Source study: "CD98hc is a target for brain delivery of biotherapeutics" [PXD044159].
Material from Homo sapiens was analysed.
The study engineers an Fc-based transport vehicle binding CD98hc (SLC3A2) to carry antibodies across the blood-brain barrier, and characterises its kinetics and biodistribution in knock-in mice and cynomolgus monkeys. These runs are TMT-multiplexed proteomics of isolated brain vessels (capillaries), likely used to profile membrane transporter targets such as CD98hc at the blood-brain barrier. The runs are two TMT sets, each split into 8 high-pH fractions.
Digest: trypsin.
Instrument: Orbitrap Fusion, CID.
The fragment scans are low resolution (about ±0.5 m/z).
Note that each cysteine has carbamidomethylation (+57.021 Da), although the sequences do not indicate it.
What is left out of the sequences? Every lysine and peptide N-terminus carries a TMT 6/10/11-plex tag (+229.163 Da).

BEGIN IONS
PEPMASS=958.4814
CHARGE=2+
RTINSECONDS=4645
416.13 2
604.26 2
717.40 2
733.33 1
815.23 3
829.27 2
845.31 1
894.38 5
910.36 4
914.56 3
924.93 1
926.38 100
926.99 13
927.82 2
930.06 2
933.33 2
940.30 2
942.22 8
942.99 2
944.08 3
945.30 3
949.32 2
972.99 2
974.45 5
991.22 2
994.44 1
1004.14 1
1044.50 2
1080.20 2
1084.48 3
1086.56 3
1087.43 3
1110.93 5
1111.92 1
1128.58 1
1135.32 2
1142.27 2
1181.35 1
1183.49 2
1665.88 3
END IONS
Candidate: unassigned
Measured neutral mass: 1914.948 Da